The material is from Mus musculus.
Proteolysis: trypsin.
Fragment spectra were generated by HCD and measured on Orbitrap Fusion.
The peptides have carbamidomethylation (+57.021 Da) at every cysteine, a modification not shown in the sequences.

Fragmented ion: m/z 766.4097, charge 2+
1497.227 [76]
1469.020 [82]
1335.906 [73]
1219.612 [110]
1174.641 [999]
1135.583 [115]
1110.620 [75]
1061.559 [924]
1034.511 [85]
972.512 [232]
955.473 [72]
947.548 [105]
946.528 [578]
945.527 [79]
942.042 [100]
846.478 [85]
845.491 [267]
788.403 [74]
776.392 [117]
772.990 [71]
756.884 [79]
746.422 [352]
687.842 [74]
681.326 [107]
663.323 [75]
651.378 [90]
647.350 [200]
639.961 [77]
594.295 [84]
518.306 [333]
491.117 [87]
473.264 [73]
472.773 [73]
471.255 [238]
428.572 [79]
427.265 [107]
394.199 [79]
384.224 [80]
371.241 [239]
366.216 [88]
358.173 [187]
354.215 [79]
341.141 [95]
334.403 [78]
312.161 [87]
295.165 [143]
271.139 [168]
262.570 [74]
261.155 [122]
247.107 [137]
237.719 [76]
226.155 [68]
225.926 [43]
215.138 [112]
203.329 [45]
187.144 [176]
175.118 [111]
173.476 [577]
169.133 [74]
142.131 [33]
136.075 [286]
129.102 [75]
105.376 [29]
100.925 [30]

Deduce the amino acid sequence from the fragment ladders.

At charge 2+, a precursor m/z of 766.4097 gives a neutral mass of 1530.805 Da.

y series, C-terminal residue first, counted from water plus a proton (19.018):
y1 175.118: +156.100 = R
y3 371.241: +196.123 = perhaps P + V (order unknown)
y4 518.306: +147.065 = F
y5 647.350: +129.044 = E
y6 746.422: +99.072 = V
y7 845.491: +99.069 = V
y8 946.528: +101.037 = T
y9 1061.559: +115.031 = D
y10 1174.641: +113.082 = L/I
Going from the last y ion to the whole peptide (MH+): 357.17 = an unassigned stretch

From a start of one proton (1.007), the b ions read from the N-terminal end:
b? 358.173: +357.166 = an unassigned stretch
b? 471.255: +113.082 = L/I

The steps fix [gap 357.166]LDTVVEF[gap 196.123]R, where a mass stands for residues that they leave open. Mass does not tell L from I, so L stands for either.

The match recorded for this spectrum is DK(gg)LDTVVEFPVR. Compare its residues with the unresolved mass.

357.166 Da is DK(gg), whose residues add up to 357.165.
196.123 Da is PV, whose residues add up to 196.121.
Peptide mass: 1530.804 Da (calculated).

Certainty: near certain
Peak labels: 175.12 y1 | 341.14 b2-17 | 354.22 y3-17 | 358.17 b2 | 371.24 y3 | 471.26 b3 | 518.31 y4 | 647.35 y5 | 746.42 y6 | 845.49 y7 | 946.53 y8 | 1061.56 y9 | 1174.64 y10